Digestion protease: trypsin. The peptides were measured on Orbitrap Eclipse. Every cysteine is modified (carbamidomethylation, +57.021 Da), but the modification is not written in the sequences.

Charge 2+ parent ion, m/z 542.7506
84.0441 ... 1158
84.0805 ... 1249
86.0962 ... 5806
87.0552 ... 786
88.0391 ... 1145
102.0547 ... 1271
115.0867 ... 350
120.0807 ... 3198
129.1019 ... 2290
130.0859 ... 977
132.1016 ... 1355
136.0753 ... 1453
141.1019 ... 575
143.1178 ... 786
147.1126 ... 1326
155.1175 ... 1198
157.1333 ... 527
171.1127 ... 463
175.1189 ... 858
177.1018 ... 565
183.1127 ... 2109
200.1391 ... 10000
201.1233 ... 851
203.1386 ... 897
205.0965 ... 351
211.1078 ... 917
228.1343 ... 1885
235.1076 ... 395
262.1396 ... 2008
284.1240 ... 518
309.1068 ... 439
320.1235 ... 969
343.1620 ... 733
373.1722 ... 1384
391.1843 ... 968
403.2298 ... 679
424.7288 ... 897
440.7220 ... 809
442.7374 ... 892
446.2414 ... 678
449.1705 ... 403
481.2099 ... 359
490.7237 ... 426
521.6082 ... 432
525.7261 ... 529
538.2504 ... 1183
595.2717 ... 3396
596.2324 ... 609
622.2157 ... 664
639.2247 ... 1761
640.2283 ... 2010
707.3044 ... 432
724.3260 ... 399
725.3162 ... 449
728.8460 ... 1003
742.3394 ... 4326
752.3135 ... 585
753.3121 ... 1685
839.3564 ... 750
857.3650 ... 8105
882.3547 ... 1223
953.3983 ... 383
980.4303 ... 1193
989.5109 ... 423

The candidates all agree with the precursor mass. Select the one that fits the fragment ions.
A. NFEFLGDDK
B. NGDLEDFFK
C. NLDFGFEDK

Which one? C, NLDFGFEDK. Counting the matched b and y ions gives 2 for A, 2 for B and 9 for C.

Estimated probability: 0.99
Peak labels:
  200.1391 a(2)
  857.3650 y(7)
  86.0962 imm L/I
  742.3394 y(6)
  595.2717 y(5)
  120.0807 imm F
  129.1019 y(1)-H2O
  262.1396 y(2)
  228.1343 b(2)
  373.1722 y(3)-H2O
  147.1126 y(1)
  102.0547 imm E
  84.0805 imm K-NH3
  538.2504 y(4)
  84.0441 imm E-H2O
  88.0391 imm D
  130.0859 y(1)-NH3
  320.1235 DFG internal
  391.1843 y(3)
  211.1078 b(2)-NH3
  87.0552 a(1)
  839.3564 y(7)-H2O
  343.1620 b(3)
  177.1018 FG-CO internal
  725.3162 y(6)-NH3
  724.3260 y(6)-H2O
  481.2099 FGFE internal
  205.0965 FG internal